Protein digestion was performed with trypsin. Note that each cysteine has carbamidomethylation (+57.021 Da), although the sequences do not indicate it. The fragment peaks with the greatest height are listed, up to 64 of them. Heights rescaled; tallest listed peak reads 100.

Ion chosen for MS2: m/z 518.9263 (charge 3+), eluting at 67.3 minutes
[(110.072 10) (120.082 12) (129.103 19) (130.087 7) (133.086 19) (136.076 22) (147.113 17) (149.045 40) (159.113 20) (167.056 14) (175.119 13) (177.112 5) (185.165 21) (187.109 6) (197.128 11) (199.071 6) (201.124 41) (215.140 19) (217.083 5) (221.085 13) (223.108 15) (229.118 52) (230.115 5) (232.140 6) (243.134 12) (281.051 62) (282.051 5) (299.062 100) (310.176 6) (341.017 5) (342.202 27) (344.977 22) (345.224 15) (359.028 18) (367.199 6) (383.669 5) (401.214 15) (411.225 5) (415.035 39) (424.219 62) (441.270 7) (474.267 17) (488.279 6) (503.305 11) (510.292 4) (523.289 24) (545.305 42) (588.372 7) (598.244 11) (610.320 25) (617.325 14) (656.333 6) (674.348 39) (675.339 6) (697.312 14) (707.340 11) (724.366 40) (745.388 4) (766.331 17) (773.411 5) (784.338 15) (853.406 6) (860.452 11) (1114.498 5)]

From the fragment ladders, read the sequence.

The uncharged mass of the precursor at m/z 518.9263 (3+) is 1553.757 Da.

y series, C-terminal residue first, counted from water plus a proton (19.018):
y1 147.113: +128.095 = K
y2 310.176: +163.063 = Y
y3 367.199: +57.023 = G
y4 424.219: +57.020 = G
y5 523.289: +99.070 = V
y6 610.320: +87.031 = S
y7 724.366: +114.046 = N
y8 853.406: +129.040 = E
y ion 1114.498: +261.092 = a mass that would fit C(+57.02) + T, or F + N, or M(+15.99) + N
Step from the final y ion to the whole peptide (MH+): 440.27 = a gap, left open

b ions, from the N-terminus, starting at a proton (1.007):
b2 229.118: +228.111 = a mass that would fit D + L/I, or E + V, or M + P
b3 342.202: +113.084 = L/I
b4 441.270: +99.068 = V

That gives [gap 228.111]LV[gap 261.092]ENSVGGYK; these steps do not settle the rest. Mass does not tell L from I, so L stands for either.

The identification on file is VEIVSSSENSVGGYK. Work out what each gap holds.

Gap 228.111 -> VE (228.111)
Gap 261.092 -> SSS (261.096)
Peptide mass: 1553.757 Da (calculated).

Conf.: almost certain
Marked peaks:
y4 424.219
b2 229.118
a2 201.124
y7 724.366
b3 342.202
y6 610.320
y5 523.289
immonium Y 136.076
y1-H2O 129.103
y1 147.113
y7-NH3 707.340
y1-NH3 130.087
b4 441.270
y3 367.199
y8 853.406
y2 310.176
y11 1114.498
b5-H2O 510.292